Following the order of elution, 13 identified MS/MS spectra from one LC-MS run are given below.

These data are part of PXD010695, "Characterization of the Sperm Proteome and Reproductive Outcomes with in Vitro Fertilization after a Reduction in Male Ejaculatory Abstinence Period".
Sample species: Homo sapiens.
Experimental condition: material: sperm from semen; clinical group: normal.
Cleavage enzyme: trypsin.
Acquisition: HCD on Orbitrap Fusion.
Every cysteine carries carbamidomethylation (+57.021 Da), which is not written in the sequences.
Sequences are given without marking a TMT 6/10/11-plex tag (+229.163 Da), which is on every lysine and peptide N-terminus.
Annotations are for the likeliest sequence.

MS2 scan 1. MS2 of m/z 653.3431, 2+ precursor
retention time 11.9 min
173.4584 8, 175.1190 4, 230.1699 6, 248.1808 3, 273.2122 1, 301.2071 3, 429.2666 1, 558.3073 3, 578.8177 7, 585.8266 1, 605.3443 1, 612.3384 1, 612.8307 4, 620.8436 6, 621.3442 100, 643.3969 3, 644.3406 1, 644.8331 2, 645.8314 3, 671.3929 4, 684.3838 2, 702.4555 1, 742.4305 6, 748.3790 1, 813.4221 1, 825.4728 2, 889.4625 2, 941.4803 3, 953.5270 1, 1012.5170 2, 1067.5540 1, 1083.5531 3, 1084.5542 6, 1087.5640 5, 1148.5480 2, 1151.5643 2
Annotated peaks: y1 at 175.12 | y6 at 748.38 | b1 at 301.21 | b2 at 429.27 | b3 at 558.31 | b4 at 671.39 | b5 at 742.43 | b6 at 889.46 | y6-CH4SO at 684.38 | y7-CH4SO at 813.42 | y8-CH4SO at 941.48 | b6-CH4SO at 825.47 | b7-CH4SO at 953.53 | a1 at 273.21 | a4 at 643.40 | precursor-CH4SO^2 at 621.34 | precursor-H2O^2 at 644.34 | precursor-NH3^2 at 644.83 | tag ion at 230.17
Putative peptide: AQEIAM[Oxidation]QNR - 0.90
Modifications: oxidation on M6
Elemental formula: C50[13C]4H93N16[15N]O18S
Residues whose order the peaks leave open: Q7-N8

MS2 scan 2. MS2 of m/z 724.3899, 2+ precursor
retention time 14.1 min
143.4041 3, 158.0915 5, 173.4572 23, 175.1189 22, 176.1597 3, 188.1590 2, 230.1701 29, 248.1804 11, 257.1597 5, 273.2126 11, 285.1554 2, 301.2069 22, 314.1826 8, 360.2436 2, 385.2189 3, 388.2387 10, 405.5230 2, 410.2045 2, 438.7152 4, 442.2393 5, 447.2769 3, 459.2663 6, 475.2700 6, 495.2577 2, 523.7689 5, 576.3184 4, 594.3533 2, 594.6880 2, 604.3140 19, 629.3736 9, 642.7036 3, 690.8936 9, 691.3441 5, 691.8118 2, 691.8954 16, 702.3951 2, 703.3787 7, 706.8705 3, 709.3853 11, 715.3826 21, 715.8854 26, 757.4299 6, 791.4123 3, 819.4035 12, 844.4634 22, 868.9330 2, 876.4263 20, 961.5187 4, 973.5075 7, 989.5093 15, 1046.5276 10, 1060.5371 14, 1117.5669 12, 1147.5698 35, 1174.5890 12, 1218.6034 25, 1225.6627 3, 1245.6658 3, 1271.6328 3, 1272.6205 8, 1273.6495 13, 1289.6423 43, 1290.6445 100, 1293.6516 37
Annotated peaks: y1 at 175.12 | y5 at 459.27 | y7 at 629.37 | y8 at 757.43 | y9 at 844.46 | y10 at 973.51 | y11 at 1060.54 | y12 at 1147.57 | b1 at 301.21 | b2 at 388.24 | b3 at 475.27 | b4 at 604.31 | b5 at 691.34 | b6 at 819.40 | b7 at 876.43 | b8 at 989.51 | b9 at 1046.53 | b10 at 1117.57 | b11 at 1174.59 | b12 at 1273.65 | y1-NH3 at 158.09 | y2-NH3 at 257.16 | y3-NH3 at 314.18 | y4-NH3 at 385.22 | y5-NH3 at 442.24 | a1 at 273.21 | a2 at 360.24 | a3 at 447.28 | a4 at 576.32 | a6 at 791.41 | a8 at 961.52 | a12 at 1245.67 | precursor-H2O^2 at 715.38 | internal-GAGV at 285.16 | tag ion at 230.17 | precursor-H2O^2 13C at 715.89
Putative peptide: ASSESQGLGAGVR - 0.99
Modifications: only the fixed ones
Elemental formula: C56[13C]4H103N18[15N]O22
Residues whose order the peaks leave open: none

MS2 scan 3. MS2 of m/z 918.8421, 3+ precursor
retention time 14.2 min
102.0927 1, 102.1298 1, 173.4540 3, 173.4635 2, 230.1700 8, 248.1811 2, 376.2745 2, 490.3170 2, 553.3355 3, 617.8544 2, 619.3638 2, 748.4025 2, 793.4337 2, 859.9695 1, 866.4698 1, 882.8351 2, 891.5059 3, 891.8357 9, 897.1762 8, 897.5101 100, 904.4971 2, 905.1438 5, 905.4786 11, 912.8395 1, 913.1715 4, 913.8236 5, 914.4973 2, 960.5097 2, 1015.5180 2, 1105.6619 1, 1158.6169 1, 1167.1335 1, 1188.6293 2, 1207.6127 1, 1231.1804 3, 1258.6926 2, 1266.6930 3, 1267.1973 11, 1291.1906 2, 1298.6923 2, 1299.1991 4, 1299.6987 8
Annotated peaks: y1 at 376.27 | y2 at 490.32 | y3 at 619.36 | y4 at 748.40 | y5 at 1105.66 | y5^2 at 553.34 | y6^2 at 617.85 | y10^2 at 859.97 | y12^2 at 960.51 | precursor-CH4SO^3 at 897.51 | precursor-H2O^3 at 912.84 | precursor-NH3^3 at 913.17 | tag ion at 230.17
Putative peptide: M[Oxidation]KTNSLQNEEKEENK - 0.90
Modifications: oxidation on M1
Elemental formula: C105[13C]16H204N26[15N]4O39S
Residues whose order the peaks leave open: M1-T3, N4-S5, L6-E9

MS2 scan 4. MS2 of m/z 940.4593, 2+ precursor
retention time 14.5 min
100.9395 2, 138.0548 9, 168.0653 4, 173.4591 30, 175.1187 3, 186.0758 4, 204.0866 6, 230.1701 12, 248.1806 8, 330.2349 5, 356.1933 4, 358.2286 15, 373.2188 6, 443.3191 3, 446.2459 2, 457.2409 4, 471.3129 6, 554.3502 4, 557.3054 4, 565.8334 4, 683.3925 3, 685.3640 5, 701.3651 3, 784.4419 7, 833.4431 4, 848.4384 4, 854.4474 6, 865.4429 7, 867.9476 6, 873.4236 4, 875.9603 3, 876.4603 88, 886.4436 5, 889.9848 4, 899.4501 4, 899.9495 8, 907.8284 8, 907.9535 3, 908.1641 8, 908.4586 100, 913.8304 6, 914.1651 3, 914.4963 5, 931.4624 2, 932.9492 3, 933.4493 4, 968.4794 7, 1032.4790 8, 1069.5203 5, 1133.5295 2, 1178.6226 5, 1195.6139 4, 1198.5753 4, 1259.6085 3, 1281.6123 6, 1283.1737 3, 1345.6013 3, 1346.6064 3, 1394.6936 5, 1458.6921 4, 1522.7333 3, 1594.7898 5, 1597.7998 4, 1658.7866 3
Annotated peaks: y1 at 175.12 | y3 at 373.22 | y9 at 1032.48 | y10 at 1133.53 | b1 at 358.23 | b2 at 471.31 | b5 at 848.44 | b9 at 1259.61 | y3-NH3 at 356.19 | y4-NH3 at 457.24 | y5-CH4SO at 557.31 | y9-CH4SO at 968.48 | y10-CH4SO at 1069.52 | y11-CH4SO at 1198.58 | y12-CH4SO at 1345.60 | y13-CH4SO at 1458.69 | b3-CH4SO at 554.35 | b4-CH4SO at 683.39 | b5-CH4SO at 784.44 | b9-CH4SO at 1195.61 | a1 at 330.23 | a2 at 443.32 | precursor-CH4SO^2 at 908.46 | tag ion at 230.17 | y12-CH4SO 13C at 1346.61
Putative peptide: QLM[Oxidation]ETPANEM[Oxidation]TPTR - 0.90
Modifications: oxidation on M3 and oxidation on M10
Elemental formula: C74[13C]4H131N20[15N]O28S2
Residues whose order the peaks leave open: M3-E4, P6-E9, M10-T11, P12-T13

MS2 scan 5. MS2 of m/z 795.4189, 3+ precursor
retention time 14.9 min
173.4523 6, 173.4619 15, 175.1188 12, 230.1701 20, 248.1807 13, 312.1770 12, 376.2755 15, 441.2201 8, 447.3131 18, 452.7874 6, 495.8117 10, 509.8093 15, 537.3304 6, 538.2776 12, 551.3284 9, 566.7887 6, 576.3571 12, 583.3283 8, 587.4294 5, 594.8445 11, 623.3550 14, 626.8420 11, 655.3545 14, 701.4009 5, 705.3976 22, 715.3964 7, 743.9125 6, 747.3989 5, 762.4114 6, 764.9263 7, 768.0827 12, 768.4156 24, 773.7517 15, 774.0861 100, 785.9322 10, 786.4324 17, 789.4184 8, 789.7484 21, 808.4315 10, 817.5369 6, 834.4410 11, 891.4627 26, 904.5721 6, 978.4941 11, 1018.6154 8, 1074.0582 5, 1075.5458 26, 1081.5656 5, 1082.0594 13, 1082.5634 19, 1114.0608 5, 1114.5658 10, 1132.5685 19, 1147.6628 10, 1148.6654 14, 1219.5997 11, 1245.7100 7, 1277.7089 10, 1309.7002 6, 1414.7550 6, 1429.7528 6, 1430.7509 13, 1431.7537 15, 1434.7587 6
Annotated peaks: y1 at 376.28 | y2 at 447.31 | y3 at 576.36 | y4 at 705.40 | y5 at 834.44 | y6 at 891.46 | y7 at 978.49 | y8 at 1075.55 | y8^2 at 538.28 | y9 at 1132.57 | y9^2 at 566.79 | y10 at 1219.60 | b1 at 587.43 | b3 at 817.54 | b4 at 904.57 | b4^2 at 452.79 | b5 at 1018.62 | b5^2 at 509.81 | b6^2 at 583.33 | b7^2 at 626.84 | b8 at 1309.70 | b8^2 at 655.35 | b10^2 at 747.40 | y9-H2O at 1114.57 | b8-CH4SO at 1245.71 | precursor-CH4SO^3 at 774.09 | precursor-H2O^3 at 789.42 | precursor-NH3^3 at 789.75 | tag ion at 230.17
Putative peptide: KMVSNM[Oxidation]SGPSGEEEAK - 0.99
Modifications: oxidation on M6
Elemental formula: C91[13C]12H173N22[15N]3O34S2
Residues whose order the peaks leave open: M2-V3

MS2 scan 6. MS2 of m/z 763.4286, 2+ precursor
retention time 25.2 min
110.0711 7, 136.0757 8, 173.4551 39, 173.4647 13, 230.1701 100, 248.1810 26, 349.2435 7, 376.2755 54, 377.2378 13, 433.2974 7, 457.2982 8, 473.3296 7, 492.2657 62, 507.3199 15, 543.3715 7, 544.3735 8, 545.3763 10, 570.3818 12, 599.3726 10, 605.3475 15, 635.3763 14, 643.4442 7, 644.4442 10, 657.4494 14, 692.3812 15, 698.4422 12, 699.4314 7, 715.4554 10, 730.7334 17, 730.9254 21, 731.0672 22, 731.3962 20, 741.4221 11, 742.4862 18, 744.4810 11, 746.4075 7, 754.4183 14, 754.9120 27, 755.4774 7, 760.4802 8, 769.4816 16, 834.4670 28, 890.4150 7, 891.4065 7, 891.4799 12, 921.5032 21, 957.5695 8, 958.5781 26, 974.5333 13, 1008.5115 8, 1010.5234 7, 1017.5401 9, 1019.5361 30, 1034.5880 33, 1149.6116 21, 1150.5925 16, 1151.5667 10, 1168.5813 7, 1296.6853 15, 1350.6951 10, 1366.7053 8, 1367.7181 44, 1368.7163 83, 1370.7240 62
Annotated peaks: y1 at 376.28 | y2 at 507.32 | y3 at 635.38 | y5 at 834.47 | y6 at 921.50 | y7 at 1034.59 | y8 at 1149.61 | b1 at 377.24 | b2 at 492.27 | b3 at 605.35 | b4 at 692.38 | b6 at 891.48 | b7 at 1019.54 | y4-NH3 at 746.41 | a1 at 349.24 | precursor-H2O^2 at 754.42 | precursor-NH3^2 at 754.91 | tag ion at 230.17
Putative peptide: FDLSAQQMK - 0.99
Modifications: only the fixed ones
Elemental formula: C62[13C]8H114N14[15N]2O19S
Residues whose order the peaks leave open: A5-Q6

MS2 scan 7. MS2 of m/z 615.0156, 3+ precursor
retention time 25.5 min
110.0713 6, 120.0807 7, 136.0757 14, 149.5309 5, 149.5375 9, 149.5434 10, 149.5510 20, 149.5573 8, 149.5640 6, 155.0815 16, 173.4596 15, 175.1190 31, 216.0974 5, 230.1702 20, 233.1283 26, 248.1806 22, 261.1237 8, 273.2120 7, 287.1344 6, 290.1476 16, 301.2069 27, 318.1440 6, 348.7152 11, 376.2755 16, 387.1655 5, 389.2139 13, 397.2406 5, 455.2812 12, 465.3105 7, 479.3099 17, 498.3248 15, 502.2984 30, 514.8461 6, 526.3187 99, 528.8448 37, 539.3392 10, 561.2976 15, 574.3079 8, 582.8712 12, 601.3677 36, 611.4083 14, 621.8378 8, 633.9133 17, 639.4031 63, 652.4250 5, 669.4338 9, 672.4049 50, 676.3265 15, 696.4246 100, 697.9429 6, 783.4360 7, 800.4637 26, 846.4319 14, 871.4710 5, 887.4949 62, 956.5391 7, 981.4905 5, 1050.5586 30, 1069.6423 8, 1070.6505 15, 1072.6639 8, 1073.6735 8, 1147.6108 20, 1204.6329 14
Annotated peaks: y1 at 175.12 | y2 at 290.15 | y3 at 389.21 | y4 at 502.30 | y5 at 601.37 | y6 at 672.40 | y7 at 800.46 | y8 at 887.49 | y9 at 1050.56 | y10 at 1147.61 | y10^2 at 574.31 | y11 at 1204.63 | b1 at 301.21 | b3 at 455.28 | b4 at 526.32 | b5 at 639.40 | b6 at 696.42 | b8 at 956.54 | y7-NH3 at 783.44 | a1 at 273.21 | a4 at 498.32 | a5 at 611.41 | internal-PG at 155.08 | internal-SQ at 216.10 | internal-PY-CO at 233.13 | internal-PY at 261.12 | internal-SQA at 287.13 | internal-GPY at 318.14 | imm Y at 136.08 | tag ion at 230.17
Putative peptide: APGAIGPYSQAVLVDR - 0.99
Modifications: only the fixed ones
Elemental formula: C80[13C]4H136N21[15N]O24
Residues whose order the peaks leave open: P2-G3

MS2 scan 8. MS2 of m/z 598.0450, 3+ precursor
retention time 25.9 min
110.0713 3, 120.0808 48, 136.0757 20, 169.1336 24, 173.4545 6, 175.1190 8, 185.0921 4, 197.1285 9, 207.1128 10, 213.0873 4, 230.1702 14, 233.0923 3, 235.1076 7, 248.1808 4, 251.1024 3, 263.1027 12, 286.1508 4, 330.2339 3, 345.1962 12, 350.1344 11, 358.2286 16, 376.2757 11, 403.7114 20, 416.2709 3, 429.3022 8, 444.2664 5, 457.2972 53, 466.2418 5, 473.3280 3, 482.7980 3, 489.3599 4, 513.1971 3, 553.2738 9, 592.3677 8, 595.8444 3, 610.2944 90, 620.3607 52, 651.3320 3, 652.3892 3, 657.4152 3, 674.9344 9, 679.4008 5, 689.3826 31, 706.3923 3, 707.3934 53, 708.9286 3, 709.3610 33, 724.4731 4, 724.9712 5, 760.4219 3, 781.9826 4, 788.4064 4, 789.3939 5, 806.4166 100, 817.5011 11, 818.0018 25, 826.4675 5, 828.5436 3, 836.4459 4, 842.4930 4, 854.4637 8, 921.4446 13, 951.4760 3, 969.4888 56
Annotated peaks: y1 at 376.28 | y2 at 489.36 | y7^2 at 674.93 | y8^2 at 724.47 | b1 at 345.20 | b2 at 444.27 | b6^2 at 595.84 | b7^2 at 652.39 | b8^2 at 708.93 | a2 at 416.27 | precursor-NH3^3 at 592.37 | imm Y at 136.08 | tag ion at 230.17 | y8^2 13C at 724.97
Putative peptide: DVPYKELLK - 0.90
Modifications: only the fixed ones
Elemental formula: C76[13C]12H145N14[15N]3O21
Residues whose order the peaks leave open: P3-E6

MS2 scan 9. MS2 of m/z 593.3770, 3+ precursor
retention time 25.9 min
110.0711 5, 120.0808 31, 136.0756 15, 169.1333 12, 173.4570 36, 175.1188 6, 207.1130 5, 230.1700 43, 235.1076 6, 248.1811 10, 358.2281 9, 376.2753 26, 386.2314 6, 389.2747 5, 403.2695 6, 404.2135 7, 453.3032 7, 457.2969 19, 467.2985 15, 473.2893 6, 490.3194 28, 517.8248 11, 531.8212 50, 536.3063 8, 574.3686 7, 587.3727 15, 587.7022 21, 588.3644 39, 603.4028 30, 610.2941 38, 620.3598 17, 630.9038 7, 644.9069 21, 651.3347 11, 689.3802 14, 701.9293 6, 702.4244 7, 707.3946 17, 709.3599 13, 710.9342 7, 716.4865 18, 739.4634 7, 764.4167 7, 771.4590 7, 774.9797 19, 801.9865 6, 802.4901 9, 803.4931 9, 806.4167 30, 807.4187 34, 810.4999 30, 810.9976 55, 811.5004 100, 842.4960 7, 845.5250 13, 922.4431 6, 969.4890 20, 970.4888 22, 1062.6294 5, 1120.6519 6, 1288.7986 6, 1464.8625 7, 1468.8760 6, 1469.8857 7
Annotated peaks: y1 at 376.28 | y2 at 490.32 | y3 at 603.40 | y4 at 716.49 | y5 at 845.53 | y7 at 1120.65 | y8^2 at 739.46 | b3^2 at 403.27 | b4^2 at 467.30 | b5 at 1062.63 | b5^2 at 531.82 | b6^2 at 588.36 | b7 at 1288.80 | b7^2 at 644.91 | b8^2 at 701.93 | y2-NH3 at 473.29 | precursor-H2O^3 at 587.37 | precursor-NH3^3 at 587.70 | imm F at 120.08 | tag ion at 230.17 | b8^2 13C at 702.42
Putative peptide: AKFQELLNK - 0.99
Modifications: only the fixed ones
Elemental formula: C74[13C]12H143N16[15N]3O20
Residues whose order the peaks leave open: none
Likely also present: GAVYSFDPVGSYQR (3+, m/z 592.30): y1 at 175.12 | b2 at 358.23 | b3 at 457.30 | y5 at 610.29 | b4 at 620.36 | b5 at 707.39 | y6 at 709.36 | y7 at 806.42 | b7 at 969.49

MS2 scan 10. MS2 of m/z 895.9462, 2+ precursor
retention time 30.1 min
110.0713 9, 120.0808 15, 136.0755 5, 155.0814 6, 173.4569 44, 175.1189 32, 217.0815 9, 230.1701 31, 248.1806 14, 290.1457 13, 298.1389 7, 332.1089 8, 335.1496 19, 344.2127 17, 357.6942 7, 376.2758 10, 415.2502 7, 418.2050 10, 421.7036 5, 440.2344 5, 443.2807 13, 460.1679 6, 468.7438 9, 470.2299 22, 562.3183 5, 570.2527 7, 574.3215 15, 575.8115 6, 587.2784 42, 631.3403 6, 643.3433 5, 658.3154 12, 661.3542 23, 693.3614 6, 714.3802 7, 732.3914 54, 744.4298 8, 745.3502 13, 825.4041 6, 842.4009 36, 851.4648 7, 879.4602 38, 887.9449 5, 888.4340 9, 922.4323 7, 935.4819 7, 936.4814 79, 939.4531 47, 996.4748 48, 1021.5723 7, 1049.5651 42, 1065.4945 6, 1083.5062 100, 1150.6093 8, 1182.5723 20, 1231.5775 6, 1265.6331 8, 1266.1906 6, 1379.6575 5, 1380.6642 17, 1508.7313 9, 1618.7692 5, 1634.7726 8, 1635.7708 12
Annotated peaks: y1 at 175.12 | y2 at 290.15 | y3 at 418.21 | b1 at 344.21 | b2 at 415.25 | b3 at 562.32 | b4 at 693.36 | imm H at 110.07 | imm F at 120.08 | tag ion at 230.17
Putative peptide: NAFMMLIHADQDR - 0.90
Modifications: only the fixed ones
Elemental formula: C74[13C]4H124N21[15N]O22S2
Residues whose order the peaks leave open: M5-D10

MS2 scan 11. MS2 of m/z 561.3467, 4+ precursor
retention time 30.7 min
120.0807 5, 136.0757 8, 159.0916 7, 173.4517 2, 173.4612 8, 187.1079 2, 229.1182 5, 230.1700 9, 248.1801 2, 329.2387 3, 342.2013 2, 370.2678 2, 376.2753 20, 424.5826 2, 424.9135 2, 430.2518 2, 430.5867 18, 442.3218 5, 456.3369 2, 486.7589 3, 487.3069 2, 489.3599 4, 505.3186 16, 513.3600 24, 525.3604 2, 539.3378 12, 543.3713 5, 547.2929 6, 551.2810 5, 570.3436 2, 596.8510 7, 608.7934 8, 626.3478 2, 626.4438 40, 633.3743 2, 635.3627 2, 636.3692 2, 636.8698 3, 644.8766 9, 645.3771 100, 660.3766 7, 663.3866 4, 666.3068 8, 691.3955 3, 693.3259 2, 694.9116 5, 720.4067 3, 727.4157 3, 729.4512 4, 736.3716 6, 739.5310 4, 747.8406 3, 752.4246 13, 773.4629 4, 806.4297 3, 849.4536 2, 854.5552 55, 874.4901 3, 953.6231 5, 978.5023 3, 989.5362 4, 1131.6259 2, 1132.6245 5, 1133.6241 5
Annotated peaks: y1 at 376.28 | y2 at 505.32 | y3 at 633.37 | y4 at 720.41 | y5^2 at 539.34 | y6^2 at 596.85 | y7^2 at 645.38 | y7^3 at 430.59 | y8^2 at 694.91 | y9^2 at 752.42 | b1 at 329.24 | b2 at 442.32 | b3 at 513.36 | b4 at 626.44 | b5 at 739.53 | b6 at 854.56 | b7 at 953.62 | y2-H2O at 487.31 | y7-H2O^2 at 636.37 | y7-NH3^2 at 636.87 | internal-LD at 229.12 | internal-LLD at 342.20 | internal-PDK at 570.34 | tag ion at 230.17
Putative peptide: VLALLDVPDKSQEK - 0.99
Modifications: only the fixed ones
Elemental formula: C93[13C]12H179N20[15N]3O29
Residues whose order the peaks leave open: none

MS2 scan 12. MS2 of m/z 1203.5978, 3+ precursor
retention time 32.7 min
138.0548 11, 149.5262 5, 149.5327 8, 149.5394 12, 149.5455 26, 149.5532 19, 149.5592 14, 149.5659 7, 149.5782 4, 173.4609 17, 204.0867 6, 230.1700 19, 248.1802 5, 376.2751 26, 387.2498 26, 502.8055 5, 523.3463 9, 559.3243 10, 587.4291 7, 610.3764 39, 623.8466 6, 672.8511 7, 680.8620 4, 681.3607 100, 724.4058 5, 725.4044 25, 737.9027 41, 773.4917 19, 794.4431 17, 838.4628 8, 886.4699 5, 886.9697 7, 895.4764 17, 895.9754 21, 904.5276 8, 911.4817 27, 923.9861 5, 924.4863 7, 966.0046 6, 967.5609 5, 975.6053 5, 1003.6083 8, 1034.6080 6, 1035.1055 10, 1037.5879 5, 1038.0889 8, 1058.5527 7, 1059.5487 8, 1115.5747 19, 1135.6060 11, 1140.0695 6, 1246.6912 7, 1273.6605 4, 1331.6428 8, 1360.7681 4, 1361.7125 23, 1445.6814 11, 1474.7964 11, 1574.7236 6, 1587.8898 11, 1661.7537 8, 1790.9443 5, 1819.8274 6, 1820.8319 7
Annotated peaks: y1 at 376.28 | y2 at 523.35 | y3 at 610.38 | y4 at 725.40 | y5 at 911.48 | y6 at 1058.55 | y7 at 1115.57 | y9 at 1331.64 | y10 at 1445.68 | y11 at 1574.72 | y12 at 1661.75 | y14 at 1819.83 | b1 at 587.43 | b3 at 773.49 | b3^2 at 387.25 | b4 at 904.53 | b5 at 1003.61 | b6^2 at 559.32 | b7 at 1246.69 | b7^2 at 623.85 | b8 at 1361.71 | b8^2 at 681.36 | b9 at 1474.80 | b9^2 at 737.90 | b10 at 1587.89 | b10^2 at 794.44 | b12^2 at 895.48 | b13^2 at 923.99 | b8-NH3^2 at 672.85 | b12-H2O^2 at 886.47 | b12-NH3^2 at 886.97 | b14-NH3^2 at 966.00 | a5 at 975.61 | tag ion at 230.17 | b12^2 13C at 895.98 | b13^2 13C at 924.49 | y6 13C at 1059.55 | y14 13C at 1820.83
Putative peptide: KADMVNEDLLSDGTSENESGFWDSFK - 0.99
Modifications: only the fixed ones
Elemental formula: C149[13C]12H245N34[15N]3O54S
Residues whose order the peaks leave open: A2-D3, S11-D12, E18-S19

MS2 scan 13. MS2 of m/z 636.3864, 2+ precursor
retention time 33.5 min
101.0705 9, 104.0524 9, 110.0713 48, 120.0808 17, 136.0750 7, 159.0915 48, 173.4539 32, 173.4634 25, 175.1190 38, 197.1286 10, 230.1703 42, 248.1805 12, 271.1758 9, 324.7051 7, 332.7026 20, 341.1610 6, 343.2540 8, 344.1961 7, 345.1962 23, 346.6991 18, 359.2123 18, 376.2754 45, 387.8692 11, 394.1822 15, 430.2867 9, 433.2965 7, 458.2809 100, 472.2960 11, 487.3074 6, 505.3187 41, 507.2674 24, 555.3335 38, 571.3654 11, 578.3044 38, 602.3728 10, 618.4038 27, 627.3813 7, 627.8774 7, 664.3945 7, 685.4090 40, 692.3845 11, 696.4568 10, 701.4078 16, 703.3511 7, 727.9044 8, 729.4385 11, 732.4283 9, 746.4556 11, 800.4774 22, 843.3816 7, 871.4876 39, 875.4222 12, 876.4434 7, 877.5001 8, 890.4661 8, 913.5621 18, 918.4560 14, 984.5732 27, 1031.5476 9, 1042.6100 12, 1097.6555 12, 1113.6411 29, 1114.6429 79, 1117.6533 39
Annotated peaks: y1 at 175.12 | y5 at 701.41 | y6 at 800.48 | y7 at 913.56 | b1 at 359.21 | b2 at 472.30 | b3 at 571.37 | b4 at 685.41 | b5 at 871.49 | b6 at 984.57 | b7 at 1097.66 | y2-NH3 at 271.18 | precursor-H2O^2 at 627.38 | precursor-NH3^2 at 627.88 | imm W at 159.09 | tag ion at 230.17
Putative peptide: ELVNWLIR - 0.99
Modifications: only the fixed ones
Elemental formula: C57[13C]4H99N14[15N]O14
Residues whose order the peaks leave open: none